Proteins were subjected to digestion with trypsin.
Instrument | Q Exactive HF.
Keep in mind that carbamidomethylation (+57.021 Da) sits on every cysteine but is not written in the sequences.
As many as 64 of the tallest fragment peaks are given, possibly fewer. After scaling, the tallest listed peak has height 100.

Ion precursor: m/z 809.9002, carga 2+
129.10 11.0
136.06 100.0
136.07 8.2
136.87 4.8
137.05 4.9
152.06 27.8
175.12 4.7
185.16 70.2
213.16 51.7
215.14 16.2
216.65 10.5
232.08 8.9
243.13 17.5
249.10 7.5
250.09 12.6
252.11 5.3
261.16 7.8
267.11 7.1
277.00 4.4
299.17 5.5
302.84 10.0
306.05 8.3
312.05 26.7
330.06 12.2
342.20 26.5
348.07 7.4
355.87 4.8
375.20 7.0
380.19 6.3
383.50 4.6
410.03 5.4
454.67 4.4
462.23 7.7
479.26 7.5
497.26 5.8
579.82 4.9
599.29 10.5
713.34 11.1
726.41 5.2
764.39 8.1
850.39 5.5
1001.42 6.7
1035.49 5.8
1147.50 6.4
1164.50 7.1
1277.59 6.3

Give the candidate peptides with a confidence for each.
VIEIENAHNHSNNK
Estimated probability: 0.99
Also possible: none

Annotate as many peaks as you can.
129.10 y1-H2O
185.16 a2
213.16 b2
261.16 y2
342.20 b3
375.20 y3
462.23 y4
599.29 y5
713.34 y6
850.39 y7
1035.49 y9
1147.50 y10-NH3
1164.50 y10
1277.59 y11

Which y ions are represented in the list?
y2, y3, y4, y5, y6, y7, y9, y10 and y11.